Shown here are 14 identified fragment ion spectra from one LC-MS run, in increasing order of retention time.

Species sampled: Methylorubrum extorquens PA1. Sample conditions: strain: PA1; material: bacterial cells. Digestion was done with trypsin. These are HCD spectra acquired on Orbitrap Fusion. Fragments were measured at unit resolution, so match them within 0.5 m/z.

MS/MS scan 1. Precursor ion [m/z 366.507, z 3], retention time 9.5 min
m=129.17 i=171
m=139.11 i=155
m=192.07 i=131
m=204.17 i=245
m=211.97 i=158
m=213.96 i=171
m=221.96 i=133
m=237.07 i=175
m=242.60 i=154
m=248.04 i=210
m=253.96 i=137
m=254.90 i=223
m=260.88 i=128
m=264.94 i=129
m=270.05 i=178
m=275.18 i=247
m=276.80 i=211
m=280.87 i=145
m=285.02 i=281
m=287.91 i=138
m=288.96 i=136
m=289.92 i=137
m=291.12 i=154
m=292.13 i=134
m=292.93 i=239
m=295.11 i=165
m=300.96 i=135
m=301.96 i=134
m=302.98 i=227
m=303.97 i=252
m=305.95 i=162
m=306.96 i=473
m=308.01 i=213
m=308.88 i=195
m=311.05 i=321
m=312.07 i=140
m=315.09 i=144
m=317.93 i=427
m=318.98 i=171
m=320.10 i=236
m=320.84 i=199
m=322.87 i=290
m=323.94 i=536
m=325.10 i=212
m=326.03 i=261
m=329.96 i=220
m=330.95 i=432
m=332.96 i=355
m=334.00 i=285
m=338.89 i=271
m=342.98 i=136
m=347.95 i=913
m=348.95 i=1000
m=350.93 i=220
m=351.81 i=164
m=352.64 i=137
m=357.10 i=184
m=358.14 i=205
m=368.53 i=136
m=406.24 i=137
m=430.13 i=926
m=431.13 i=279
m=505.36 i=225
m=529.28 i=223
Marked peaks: 204.17 [y(2)], 275.18 [y(3)], 315.09 [b(3)], 430.13 [b(4)], 529.28 [b(5)], 338.89 [b(6)^2], 431.13 [b(4) isotope]
Ranked matches:
- RGTDVM(ox)M(ox)AGK, 95%
Molecular formula: C42H76N14O16S2
Monoisotopic mass: 1096.5005 Da
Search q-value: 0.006
Protein: Adenosylhomocysteinase (ahcY, A9VYP7)
Species: Methylorubrum extorquens

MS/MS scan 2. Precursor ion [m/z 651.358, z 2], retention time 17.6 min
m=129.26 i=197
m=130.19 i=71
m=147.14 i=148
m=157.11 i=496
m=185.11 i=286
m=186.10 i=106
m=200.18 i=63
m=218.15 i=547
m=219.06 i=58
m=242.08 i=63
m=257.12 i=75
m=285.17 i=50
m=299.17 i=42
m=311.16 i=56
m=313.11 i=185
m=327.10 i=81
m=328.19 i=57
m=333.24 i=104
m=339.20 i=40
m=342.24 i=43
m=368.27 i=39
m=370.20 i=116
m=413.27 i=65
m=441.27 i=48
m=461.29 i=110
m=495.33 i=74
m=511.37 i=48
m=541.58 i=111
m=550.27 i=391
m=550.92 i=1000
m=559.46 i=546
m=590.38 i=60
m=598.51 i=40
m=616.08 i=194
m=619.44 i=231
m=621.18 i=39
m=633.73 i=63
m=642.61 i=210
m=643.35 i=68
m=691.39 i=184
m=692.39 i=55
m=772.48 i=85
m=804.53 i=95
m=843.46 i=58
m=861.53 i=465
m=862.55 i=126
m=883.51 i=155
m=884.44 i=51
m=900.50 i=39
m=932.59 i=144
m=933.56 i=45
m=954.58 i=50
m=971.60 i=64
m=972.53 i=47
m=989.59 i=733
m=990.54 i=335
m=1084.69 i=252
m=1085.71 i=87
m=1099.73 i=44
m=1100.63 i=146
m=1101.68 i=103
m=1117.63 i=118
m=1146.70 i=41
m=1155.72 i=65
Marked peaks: 147.14 [y(1)], 218.15 [y(2)], 333.24 [y(3)], 461.29 [y(4)], 590.38 [y(5)], 691.39 [y(6)], 804.53 [y(7)], 861.53 [y(8)], 932.59 [y(9)], 989.59 [y(10)], 495.33 [y(10)^2], 1117.63 [y(11)], 559.46 [y(11)^2], 616.08 [y(12)^2], 185.11 [b(2)], 313.11 [b(3)], 370.20 [b(4)], 441.27 [b(5)], 1084.69 [b(11)], 1155.72 [b(12)], 200.18 [y(2)-18], 843.46 [y(8)-18], 971.60 [y(10)-18], 1099.73 [y(11)-18], 1100.63 [y(11)-17], 550.27 [y(11)-18^2], 157.11 [a(2)], 285.17 [a(3)], 342.24 [a(4)], 413.27 [a(5)], 642.61 [precursor-18^2], 692.39 [y(6) isotope], 862.55 [y(8) isotope], 933.56 [y(9) isotope], 990.54 [y(10) isotope], 1085.71 [b(11) isotope], 1101.68 [y(11)-17 isotope]
Ranked matches:
- ALQGAGLTEKDAK, 99%
Molecular formula: C55H96N16O20
Monoisotopic mass: 1300.6987 Da
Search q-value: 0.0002

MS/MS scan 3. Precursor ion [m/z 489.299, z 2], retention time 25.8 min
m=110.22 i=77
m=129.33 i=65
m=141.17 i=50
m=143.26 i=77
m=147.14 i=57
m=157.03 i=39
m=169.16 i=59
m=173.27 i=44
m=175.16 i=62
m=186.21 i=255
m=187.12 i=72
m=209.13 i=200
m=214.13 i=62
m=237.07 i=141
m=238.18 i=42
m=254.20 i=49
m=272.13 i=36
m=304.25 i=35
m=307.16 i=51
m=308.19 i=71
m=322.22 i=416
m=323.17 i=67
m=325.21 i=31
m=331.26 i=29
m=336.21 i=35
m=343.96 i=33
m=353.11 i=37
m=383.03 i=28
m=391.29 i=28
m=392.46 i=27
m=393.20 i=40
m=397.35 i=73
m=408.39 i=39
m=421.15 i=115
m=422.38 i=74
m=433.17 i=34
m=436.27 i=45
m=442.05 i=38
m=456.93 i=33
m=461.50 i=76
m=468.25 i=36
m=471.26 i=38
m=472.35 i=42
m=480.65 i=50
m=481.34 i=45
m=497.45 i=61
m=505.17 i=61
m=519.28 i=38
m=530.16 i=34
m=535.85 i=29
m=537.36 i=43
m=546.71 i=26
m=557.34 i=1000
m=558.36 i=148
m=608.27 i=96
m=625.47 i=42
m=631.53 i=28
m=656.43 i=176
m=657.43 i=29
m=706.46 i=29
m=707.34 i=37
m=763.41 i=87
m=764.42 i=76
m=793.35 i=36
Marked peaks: 175.16 [y(1)], 557.34 [y(5)], 656.43 [y(6)], 322.22 [b(3)], 421.15 [b(4)], 631.53 [b(6)], 304.25 [b(3)-18], 558.36 [y(5) isotope], 657.43 [y(6) isotope]
Ranked matches:
- LAHVPLTAR, 99%
Molecular formula: C44H76N14O11
Monoisotopic mass: 976.5818 Da
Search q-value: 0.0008
Protein: Phosphomethylpyrimidine synthase (thiC, A0AAX3WLL3)
Species: Methylorubrum extorquens

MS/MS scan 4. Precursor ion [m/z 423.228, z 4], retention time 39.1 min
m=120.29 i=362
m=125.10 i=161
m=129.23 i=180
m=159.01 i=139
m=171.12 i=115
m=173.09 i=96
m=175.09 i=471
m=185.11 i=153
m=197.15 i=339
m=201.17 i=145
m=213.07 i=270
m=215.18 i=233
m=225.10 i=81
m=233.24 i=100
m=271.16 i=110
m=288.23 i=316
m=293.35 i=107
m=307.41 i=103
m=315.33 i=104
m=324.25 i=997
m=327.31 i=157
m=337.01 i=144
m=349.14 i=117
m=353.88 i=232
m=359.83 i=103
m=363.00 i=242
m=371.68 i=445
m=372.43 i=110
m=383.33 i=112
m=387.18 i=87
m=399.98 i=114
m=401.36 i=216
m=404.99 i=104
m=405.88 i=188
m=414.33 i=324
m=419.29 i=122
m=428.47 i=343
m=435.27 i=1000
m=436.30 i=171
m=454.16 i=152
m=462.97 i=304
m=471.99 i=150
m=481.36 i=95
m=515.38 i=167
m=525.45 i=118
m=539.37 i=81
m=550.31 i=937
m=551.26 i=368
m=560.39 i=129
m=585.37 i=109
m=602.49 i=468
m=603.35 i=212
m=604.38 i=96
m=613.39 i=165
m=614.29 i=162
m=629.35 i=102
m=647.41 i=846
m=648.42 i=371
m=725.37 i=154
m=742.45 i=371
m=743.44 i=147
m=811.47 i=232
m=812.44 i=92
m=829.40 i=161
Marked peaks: 175.09 [y(1)], 288.23 [y(2)], 435.27 [y(3)], 550.31 [y(4)], 647.41 [y(5)], 324.25 [y(5)^2], 539.37 [y(9)^2], 613.39 [b(6)], 307.41 [b(6)^2], 742.45 [b(7)], 371.68 [b(7)^2], 428.47 [b(8)^2], 471.99 [b(9)^2], 271.16 [y(2)-17], 629.35 [y(5)-18], 585.37 [a(6)], 120.29 [imm(F)], 436.30 [y(3) isotope], 551.26 [y(4) isotope], 648.42 [y(5) isotope], 743.44 [b(7) isotope]
Ranked matches:
- KARGEAELSTPDFIR, 99%
Molecular formula: C73H120N22O24
Monoisotopic mass: 1688.8846 Da
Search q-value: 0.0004
Protein: Fe-S cluster assembly ATPase SufC (sufC, A0A1S1P444)
Species: Methylorubrum extorquens

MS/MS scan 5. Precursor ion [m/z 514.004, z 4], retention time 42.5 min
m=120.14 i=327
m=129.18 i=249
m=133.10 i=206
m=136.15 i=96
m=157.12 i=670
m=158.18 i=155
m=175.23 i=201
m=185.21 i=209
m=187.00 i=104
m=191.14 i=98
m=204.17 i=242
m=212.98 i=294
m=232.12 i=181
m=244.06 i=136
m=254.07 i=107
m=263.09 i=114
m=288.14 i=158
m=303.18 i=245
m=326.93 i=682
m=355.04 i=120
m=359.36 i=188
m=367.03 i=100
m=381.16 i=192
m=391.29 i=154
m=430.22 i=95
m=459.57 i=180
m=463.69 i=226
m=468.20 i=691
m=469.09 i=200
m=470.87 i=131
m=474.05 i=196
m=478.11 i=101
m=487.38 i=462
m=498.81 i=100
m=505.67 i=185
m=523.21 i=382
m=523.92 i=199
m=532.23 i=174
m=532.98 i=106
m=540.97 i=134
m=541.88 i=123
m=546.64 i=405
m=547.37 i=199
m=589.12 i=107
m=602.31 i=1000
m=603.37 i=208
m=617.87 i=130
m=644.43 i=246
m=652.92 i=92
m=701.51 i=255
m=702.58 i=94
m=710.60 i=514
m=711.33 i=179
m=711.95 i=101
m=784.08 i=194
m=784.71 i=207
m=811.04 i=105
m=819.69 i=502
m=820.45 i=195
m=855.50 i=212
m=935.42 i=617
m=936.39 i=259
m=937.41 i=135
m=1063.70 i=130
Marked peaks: 175.23 [y(1)], 935.42 [y(8)], 1063.70 [y(9)], 532.23 [y(9)^2], 589.12 [y(10)^2], 652.92 [y(11)^2], 710.60 [y(12)^2], 784.08 [y(13)^2], 523.21 [y(13)^3], 819.69 [y(14)^2], 546.64 [y(14)^3], 185.21 [b(2)], 487.38 [b(5)], 157.12 [a(2) or y(1)-18], 468.20 [y(8)^2 or y(12)-18^3], 120.14 [imm(F)], 936.39 [y(8) isotope]
Ranked matches:
- ALC(cam)AAFDQLKPENGPHER, 99%
Molecular formula: C88H137N27O28S
Monoisotopic mass: 2051.9847 Da
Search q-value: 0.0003

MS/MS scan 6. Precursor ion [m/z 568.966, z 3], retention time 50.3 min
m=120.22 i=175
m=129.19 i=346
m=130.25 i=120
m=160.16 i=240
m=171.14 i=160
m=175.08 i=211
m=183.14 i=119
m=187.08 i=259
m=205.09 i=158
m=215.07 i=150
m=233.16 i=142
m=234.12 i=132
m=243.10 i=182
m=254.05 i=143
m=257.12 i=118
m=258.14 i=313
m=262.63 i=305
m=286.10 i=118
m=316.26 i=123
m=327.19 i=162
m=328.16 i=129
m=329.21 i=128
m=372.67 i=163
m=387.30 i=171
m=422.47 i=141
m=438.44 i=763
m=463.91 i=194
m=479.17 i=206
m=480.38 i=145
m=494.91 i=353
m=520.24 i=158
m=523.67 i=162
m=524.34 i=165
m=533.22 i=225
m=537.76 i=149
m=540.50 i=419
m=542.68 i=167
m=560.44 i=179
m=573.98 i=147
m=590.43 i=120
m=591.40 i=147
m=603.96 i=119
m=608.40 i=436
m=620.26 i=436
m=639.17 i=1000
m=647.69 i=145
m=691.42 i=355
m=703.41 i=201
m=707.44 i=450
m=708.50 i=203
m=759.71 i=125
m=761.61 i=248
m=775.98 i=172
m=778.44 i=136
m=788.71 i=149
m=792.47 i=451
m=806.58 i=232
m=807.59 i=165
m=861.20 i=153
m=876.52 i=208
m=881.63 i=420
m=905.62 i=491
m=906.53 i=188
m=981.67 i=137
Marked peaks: 422.47 [y(3)], 479.17 [y(4)], 608.40 [y(5)], 707.44 [y(6)], 806.58 [y(7)], 905.62 [y(8)], 639.17 [y(12)^2], 703.41 [y(13)^2], 788.71 [y(15)^2], 187.08 [b(2)], 129.19 [y(1)-18], 590.43 [y(5)-18], 540.50 [b(11)-18^2], 120.22 [imm(F)], 708.50 [y(6) isotope], 906.53 [y(8) isotope]
Ranked matches:
- EGLEGGEKVVVEGFQK, 99%
Molecular formula: C75H121N19O26
Monoisotopic mass: 1703.8730 Da
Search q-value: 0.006

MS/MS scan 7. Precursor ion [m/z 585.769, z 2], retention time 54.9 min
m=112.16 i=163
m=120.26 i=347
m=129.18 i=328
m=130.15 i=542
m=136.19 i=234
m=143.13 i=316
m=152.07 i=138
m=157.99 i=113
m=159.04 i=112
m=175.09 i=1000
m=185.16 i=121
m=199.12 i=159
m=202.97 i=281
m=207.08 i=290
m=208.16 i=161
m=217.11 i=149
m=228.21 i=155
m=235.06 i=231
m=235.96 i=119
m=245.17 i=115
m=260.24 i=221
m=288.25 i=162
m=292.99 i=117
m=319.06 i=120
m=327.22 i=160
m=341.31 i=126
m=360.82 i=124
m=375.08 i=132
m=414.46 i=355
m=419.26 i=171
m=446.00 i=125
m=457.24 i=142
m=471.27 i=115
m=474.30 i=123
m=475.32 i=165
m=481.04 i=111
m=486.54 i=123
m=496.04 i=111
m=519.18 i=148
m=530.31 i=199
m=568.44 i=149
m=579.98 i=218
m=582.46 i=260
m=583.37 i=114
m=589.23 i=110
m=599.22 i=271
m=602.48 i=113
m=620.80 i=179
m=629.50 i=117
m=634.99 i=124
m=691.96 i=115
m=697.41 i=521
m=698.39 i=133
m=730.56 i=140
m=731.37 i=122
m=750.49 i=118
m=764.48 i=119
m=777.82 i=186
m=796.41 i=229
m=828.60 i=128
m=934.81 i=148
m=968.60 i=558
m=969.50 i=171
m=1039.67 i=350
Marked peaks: 288.25 [y(2)], 419.26 [y(3)], 582.46 [y(4)], 697.41 [y(5)], 796.41 [y(6)], 968.60 [y(8)], 1039.67 [y(9)], 202.97 [b(2)], 260.24 [b(3)], 375.08 [b(4)], 474.30 [b(5)], 589.23 [b(6)], 185.16 [b(2)-18], 175.09 [y(1) or a(2)], 136.19 [imm(Y)], 583.37 [y(4) isotope], 698.39 [y(5) isotope], 969.50 [y(8) isotope]
Ranked matches:
- MAGDVDYMLR, 99%
Molecular formula: C49H79N13O16S2
Monoisotopic mass: 1169.5209 Da
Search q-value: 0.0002
Protein: Transcriptional regulator (BK022_20520, A0A1S1P245)
Species: Methylorubrum extorquens

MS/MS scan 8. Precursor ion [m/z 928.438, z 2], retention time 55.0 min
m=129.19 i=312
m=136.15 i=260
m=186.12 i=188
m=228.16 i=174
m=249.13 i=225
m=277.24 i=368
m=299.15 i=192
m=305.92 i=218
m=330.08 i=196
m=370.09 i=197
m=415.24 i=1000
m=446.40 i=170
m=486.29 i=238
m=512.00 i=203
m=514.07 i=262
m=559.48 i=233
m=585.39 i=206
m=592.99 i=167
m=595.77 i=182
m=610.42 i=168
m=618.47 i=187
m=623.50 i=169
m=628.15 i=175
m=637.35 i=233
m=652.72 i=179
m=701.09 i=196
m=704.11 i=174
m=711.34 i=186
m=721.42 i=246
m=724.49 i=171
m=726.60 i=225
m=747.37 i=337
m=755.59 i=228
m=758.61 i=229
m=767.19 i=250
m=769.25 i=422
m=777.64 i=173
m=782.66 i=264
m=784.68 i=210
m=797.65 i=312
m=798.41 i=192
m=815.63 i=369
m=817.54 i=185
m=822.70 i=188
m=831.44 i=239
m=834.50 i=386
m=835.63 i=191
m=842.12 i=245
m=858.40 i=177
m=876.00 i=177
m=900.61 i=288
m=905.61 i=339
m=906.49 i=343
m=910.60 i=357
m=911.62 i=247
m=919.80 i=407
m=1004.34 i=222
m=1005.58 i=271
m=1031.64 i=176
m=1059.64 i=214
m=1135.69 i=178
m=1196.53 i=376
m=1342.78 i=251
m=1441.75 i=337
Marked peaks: 415.24 [y(5)], 817.54 [y(9)], 1059.64 [y(11)], 1196.53 [y(12)], 797.65 [b(6)], 910.60 [b(7)], 1342.78 [b(11)], 1441.75 [b(12)], 129.19 [y(1)-18], 186.12 [y(2)-18], 228.16 [b(2)-18], 919.80 [precursor-18^2], 911.62 [b(7) isotope]
Ranked matches:
- MNEWVHLETSDVPGGGK, 90%
Molecular formula: C80H122N22O27S
Monoisotopic mass: 1854.8570 Da
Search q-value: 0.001

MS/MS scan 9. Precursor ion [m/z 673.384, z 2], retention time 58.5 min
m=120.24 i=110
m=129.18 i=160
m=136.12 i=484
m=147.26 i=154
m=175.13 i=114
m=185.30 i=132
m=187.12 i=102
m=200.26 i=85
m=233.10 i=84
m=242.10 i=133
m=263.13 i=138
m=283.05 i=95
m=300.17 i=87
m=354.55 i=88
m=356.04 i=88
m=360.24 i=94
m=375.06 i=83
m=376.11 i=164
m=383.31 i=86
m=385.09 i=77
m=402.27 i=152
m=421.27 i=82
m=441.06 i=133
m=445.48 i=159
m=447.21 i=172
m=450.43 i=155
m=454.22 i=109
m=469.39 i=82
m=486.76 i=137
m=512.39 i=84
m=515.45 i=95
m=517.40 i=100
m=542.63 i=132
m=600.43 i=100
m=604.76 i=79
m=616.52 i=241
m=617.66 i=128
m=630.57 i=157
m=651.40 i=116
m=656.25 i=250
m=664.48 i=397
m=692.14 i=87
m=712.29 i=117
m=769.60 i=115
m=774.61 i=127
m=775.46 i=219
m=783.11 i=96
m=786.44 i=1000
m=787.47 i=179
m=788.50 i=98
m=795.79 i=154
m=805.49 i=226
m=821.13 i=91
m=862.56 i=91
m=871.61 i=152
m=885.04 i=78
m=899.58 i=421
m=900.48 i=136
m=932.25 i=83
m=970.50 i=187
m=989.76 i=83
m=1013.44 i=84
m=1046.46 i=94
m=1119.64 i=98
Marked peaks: 175.13 [y(1)], 360.24 [y(3)], 786.44 [y(8)], 899.58 [y(9)], 450.43 [y(9)^2], 970.50 [y(10)], 263.13 [b(2)], 376.11 [b(3)], 447.21 [b(4)], 664.48 [precursor-18^2], 787.47 [y(8) isotope], 900.48 [y(9) isotope]
Ranked matches:
- FDLALGLNAAGKR, 99%
Molecular formula: C60H100N18O17
Monoisotopic mass: 1344.7514 Da
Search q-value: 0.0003

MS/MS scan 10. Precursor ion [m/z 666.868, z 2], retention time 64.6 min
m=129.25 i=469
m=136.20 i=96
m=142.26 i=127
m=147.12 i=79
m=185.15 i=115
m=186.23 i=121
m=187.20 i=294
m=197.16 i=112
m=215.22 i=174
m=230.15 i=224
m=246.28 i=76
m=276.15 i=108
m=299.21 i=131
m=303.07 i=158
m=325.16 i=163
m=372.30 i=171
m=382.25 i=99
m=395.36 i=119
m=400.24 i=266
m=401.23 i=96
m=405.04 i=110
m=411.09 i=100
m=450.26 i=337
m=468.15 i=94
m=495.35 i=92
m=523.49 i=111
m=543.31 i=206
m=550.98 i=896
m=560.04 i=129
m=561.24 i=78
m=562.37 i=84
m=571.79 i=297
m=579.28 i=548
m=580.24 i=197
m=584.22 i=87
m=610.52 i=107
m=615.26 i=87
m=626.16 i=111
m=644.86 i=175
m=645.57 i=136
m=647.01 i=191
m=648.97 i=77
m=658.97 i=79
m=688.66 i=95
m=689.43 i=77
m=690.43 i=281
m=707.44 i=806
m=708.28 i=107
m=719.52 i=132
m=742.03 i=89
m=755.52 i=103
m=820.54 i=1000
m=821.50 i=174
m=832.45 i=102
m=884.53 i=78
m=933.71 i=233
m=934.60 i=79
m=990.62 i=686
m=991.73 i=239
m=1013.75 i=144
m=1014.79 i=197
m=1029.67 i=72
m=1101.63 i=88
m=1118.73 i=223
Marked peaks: 246.28 [y(2)], 303.07 [y(3)], 450.26 [y(4)], 579.28 [y(5)], 707.44 [y(6)], 820.54 [y(7)], 411.09 [y(7)^2], 933.71 [y(8)], 990.62 [y(9)], 1118.73 [y(10)], 560.04 [y(10)^2], 610.52 [y(11)^2], 215.22 [b(2)], 400.24 [b(4)], 562.37 [y(5)-17], 690.43 [y(6)-17], 1101.63 [y(10)-17], 550.98 [y(10)-18^2], 197.16 [b(2)-18], 325.16 [b(3)-18], 382.25 [b(4)-18], 495.35 [b(5)-18], 187.20 [a(2)], 372.30 [a(4)], 401.23 [b(4) isotope], 580.24 [y(5) isotope], 708.28 [y(6) isotope], 821.50 [y(7) isotope], 934.60 [y(8) isotope], 991.73 [y(9) isotope]
Ranked matches:
- ITQGLLQEFGAR, 99%
Molecular formula: C59H97N17O18
Monoisotopic mass: 1331.7197 Da
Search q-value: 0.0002

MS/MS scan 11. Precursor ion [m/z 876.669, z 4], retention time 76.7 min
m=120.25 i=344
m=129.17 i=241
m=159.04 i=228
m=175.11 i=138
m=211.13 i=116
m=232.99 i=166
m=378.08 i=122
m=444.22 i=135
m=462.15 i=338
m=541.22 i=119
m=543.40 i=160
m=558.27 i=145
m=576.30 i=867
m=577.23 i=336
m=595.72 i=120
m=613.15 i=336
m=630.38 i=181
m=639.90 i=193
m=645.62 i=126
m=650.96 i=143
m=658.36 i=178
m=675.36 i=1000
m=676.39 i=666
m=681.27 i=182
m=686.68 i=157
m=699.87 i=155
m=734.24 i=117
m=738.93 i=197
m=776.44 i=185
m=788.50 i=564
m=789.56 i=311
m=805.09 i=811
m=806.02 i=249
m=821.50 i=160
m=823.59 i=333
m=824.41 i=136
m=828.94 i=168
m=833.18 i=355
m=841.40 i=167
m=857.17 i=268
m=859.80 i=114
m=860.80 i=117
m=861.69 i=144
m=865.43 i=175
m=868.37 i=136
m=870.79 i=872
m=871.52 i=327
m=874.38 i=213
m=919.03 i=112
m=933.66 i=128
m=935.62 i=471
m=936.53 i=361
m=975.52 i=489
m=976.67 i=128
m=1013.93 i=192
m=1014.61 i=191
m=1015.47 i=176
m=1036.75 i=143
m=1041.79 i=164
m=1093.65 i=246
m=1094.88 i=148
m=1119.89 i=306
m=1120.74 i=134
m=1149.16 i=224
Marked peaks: 175.11 [y(1)], 462.15 [y(4)], 576.30 [y(5)], 675.36 [y(6)], 788.50 [y(7)], 935.62 [y(8)], 1093.65 [y(10)], 543.40 [b(5)], 805.09 [b(14)^2], 870.79 [b(15)^2], 919.03 [b(16)^2], 613.15 [b(16)^3], 975.52 [b(17)^2], 650.96 [b(17)^3], 1149.16 [b(20)^2], 823.59 [b(22)^3], 444.22 [y(4)-18], 558.27 [y(5)-18], 658.36 [y(6)-17], 120.25 [imm(F)], 577.23 [y(5) isotope], 789.56 [y(7) isotope], 936.53 [y(8) isotope]
Ranked matches:
- SVKDIKEQDVYMGDMPLMTDNGTFIVNGTER, 90%
Molecular formula: C149H239N39O52S3
Monoisotopic mass: 3502.6418 Da
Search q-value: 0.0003
Protein: DNA-directed RNA polymerase subunit beta (rpoB, A9W8N8)
Species: Methylorubrum extorquens

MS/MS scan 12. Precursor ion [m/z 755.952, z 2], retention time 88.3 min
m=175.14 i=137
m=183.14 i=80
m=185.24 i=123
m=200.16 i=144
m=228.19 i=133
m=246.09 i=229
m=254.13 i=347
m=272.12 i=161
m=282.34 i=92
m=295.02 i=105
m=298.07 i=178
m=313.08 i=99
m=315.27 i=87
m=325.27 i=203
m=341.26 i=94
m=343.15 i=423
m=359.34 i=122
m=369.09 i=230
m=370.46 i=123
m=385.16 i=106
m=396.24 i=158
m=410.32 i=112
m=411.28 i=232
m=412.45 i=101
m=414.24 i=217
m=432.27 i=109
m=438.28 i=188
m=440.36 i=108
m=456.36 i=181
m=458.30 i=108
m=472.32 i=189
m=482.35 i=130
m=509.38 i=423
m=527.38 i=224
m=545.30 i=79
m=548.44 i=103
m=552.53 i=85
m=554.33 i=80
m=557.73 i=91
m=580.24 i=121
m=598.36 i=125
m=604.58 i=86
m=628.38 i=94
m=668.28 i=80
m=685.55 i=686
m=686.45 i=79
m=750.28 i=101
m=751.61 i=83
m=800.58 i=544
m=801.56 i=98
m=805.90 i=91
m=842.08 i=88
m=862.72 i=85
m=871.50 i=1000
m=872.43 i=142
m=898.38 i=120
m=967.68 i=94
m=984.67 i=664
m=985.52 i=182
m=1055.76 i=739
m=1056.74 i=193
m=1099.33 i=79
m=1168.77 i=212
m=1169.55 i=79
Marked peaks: 175.14 [y(1)], 246.09 [y(2)], 359.34 [y(3)], 472.32 [y(4)], 628.38 [y(6)], 685.55 [y(7)], 800.58 [y(8)], 871.50 [y(9)], 984.67 [y(10)], 1055.76 [y(11)], 1168.77 [y(12)], 272.12 [b(3)], 343.15 [b(4)], 456.36 [b(5)], 527.38 [b(6)], 228.19 [y(2)-18], 341.26 [y(3)-18], 554.33 [y(5)-17], 254.13 [b(3)-18], 325.27 [b(4)-18], 438.28 [b(5)-18], 509.38 [b(6)-18], 315.27 [a(4)], 686.45 [y(7) isotope], 801.56 [y(8) isotope], 872.43 [y(9) isotope], 985.52 [y(10) isotope], 1056.74 [y(11) isotope]
Ranked matches:
- GTLALALADGGVLLAR, 99%
Molecular formula: C67H119N19O20
Monoisotopic mass: 1509.8879 Da
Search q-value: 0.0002

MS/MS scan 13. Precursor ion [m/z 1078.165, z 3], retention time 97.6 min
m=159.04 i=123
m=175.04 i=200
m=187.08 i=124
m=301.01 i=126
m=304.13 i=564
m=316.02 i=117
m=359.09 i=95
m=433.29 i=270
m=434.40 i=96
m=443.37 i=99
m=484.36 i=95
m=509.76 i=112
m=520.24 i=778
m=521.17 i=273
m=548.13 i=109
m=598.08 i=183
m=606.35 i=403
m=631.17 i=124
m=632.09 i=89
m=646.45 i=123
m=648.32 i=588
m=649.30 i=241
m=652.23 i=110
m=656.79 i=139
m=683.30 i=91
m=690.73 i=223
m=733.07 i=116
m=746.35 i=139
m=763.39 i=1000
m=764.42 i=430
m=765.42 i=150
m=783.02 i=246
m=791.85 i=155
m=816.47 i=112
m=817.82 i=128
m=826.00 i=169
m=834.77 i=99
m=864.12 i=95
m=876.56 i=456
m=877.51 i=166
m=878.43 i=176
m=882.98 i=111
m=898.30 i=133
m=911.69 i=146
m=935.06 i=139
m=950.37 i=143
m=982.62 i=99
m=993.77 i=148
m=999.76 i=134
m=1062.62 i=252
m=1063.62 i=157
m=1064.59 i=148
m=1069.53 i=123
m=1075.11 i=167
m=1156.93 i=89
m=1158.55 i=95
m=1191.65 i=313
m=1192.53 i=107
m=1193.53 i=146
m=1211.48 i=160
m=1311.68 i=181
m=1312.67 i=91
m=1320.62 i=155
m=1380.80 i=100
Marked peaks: 175.04 [y(1)], 304.13 [y(2)], 433.29 [y(3)], 520.24 [y(4)], 648.32 [y(5)], 763.39 [y(6)], 876.56 [y(7)], 1062.62 [y(8)], 1191.65 [y(9)], 1320.62 [y(10)], 982.62 [b(9)], 1211.48 [b(11)], 606.35 [b(11)^2], 746.35 [y(6)-17], 1193.53 [b(11)-18], 159.04 [imm(W)], 434.40 [y(3) isotope], 521.17 [y(4) isotope], 649.30 [y(5) isotope], 764.42 [y(6) isotope], 877.51 [y(7) isotope], 1063.62 [y(8) isotope], 1192.53 [y(9) isotope]
Ranked matches:
- ELHSVTDEANDVSTTSLLEEWIDQSEER, 99%
Molecular formula: C135H210N36O56
Monoisotopic mass: 3231.4691 Da
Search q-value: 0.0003

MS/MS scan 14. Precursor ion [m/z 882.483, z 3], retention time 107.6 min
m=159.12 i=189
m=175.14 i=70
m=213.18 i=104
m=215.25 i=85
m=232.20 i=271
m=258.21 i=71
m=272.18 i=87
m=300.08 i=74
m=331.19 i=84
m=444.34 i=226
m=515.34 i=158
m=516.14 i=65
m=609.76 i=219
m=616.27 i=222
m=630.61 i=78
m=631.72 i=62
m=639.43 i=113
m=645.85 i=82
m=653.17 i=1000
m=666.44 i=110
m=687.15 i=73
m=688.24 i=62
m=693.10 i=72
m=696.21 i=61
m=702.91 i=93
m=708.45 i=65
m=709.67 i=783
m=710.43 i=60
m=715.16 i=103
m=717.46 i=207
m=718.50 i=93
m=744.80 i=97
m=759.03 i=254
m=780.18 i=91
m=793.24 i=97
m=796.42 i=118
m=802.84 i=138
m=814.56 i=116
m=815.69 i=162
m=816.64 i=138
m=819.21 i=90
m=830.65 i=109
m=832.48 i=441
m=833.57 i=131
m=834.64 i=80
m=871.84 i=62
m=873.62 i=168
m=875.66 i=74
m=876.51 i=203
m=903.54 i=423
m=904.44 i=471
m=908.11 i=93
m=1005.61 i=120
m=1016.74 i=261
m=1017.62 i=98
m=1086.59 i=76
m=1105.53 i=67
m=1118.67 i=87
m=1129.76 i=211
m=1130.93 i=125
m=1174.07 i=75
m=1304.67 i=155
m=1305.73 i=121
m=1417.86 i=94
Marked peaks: 175.14 [y(1)], 232.20 [y(2)], 331.19 [y(3)], 444.34 [y(4)], 515.34 [y(5)], 258.21 [y(5)^2], 717.46 [y(7)], 832.48 [y(8)], 903.54 [y(9)], 1016.74 [y(10)], 1129.76 [y(11)], 1174.07 [y(23)^2], 300.08 [b(2)], 1304.67 [b(12)], 653.17 [b(12)^2], 1417.86 [b(13)], 709.67 [b(13)^2], 759.03 [b(14)^2], 815.69 [b(15)^2], 871.84 [b(16)^2], 215.25 [y(2)-17], 1086.59 [b(10)-18], 272.18 [a(2)], 1005.61 [a(9)], 814.56 [y(8)-18 or y(24)-18^3], 876.51 [precursor-18^3], 159.12 [imm(W)], 718.50 [y(7) isotope], 833.57 [y(8) isotope], 1017.62 [y(10) isotope], 1130.93 [y(11) isotope], 1305.73 [b(12) isotope]
Ranked matches:
- WIAADHPELAAELVLLADTTALVGR, 99%
Molecular formula: C120H193N31O36
Monoisotopic mass: 2644.4225 Da
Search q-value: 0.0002